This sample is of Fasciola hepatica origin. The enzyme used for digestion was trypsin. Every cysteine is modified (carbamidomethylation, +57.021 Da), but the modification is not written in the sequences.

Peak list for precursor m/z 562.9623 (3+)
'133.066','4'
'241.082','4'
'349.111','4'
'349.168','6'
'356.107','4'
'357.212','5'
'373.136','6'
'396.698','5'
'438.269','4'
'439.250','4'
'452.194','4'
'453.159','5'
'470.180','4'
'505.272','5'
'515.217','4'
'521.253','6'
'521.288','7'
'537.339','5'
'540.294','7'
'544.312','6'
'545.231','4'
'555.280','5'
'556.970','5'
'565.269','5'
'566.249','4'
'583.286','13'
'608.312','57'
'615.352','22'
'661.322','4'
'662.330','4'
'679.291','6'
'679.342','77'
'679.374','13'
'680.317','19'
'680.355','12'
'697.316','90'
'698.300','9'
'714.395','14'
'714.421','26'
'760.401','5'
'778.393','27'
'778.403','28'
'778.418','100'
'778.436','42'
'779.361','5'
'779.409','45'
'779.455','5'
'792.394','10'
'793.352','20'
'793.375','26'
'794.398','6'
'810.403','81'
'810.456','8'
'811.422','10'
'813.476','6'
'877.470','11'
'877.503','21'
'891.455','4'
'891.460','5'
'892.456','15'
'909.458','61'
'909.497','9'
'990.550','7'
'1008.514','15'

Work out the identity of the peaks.
- 608.312: y5
- 679.342: y6 +A
- 778.418: y7 +V
- 877.470: y8 +V
- 439.250: y8^2+
- 990.550: y9 +L
- 373.136: b3 +QED
- 470.180: b4 +P
- 697.316: b6 +LN
- 810.403: b7 +L
- 909.458: b8 +V
- 357.212: y3-17
- 544.312: y5-64
- 661.322: y6-18
- 662.330: y6-17
- 760.401: y7-18
- 241.082: b2-17
- 356.107: b3-17
- 453.159: b4-17
- 565.269: b5-18
- 566.249: b5-17
- 679.291: b6-18
- 792.394: b7-18
- 793.375: b7-17
- 891.455: b8-18
- 892.456: b8-17
- 556.970: prec-18^3+
- 438.269: internal PLNL
- 537.339: internal PLNLV

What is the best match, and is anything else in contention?
QEDPLNLVVASM[+15.9949]NLK
Probability: 0.99
Close rivals: none found